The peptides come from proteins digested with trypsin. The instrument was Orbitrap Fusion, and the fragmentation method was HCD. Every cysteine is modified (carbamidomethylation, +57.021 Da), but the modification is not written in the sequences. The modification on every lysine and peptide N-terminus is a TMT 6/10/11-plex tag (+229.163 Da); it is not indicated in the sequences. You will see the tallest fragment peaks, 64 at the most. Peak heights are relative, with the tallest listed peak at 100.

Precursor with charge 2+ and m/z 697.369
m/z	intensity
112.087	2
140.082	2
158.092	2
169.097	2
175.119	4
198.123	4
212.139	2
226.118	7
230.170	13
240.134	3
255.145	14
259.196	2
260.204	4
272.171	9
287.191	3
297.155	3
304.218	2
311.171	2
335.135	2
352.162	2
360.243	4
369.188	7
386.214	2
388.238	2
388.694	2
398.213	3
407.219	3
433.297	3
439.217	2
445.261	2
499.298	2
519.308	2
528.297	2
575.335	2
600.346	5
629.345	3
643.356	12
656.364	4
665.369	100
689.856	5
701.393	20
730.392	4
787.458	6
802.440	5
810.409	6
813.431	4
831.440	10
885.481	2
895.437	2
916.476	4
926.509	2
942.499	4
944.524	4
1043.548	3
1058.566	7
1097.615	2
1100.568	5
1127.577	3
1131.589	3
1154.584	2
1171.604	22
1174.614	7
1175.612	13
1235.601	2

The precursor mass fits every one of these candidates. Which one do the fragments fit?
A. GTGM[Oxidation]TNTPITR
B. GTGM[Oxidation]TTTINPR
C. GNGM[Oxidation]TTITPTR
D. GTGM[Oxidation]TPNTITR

B, GTGM[Oxidation]TTTINPR. How many b and y ions does each candidate match? 6 for A, 11 for B, 2 for C and 6 for D.

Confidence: confident, 99%
Explained peaks: 112.087 -> imm. R-NH3, 158.092 -> y1-NH3, 175.119 -> y1, 230.170 -> intact tag, 255.145 -> y2-NH3, 259.196 -> a1, 272.171 -> y2, 287.191 -> b1, 360.243 -> a2, 369.188 -> y3-NH3, 386.214 -> y3, 388.238 -> b2, 445.261 -> b3, 499.298 -> y4, 528.297 -> b4-CH4SO, 600.346 -> y5, 629.345 -> b5-CH4SO, 665.369 -> precursor-CH4SO++, 701.393 -> y6, 730.392 -> b6-CH4SO, 802.440 -> y7, 831.440 -> b7-CH4SO, 885.481 -> y8-CH4SO, 895.437 -> b7, 942.499 -> y9-CH4SO, 944.524 -> b8-CH4SO, 1043.548 -> y10-CH4SO, 1058.566 -> b9-CH4SO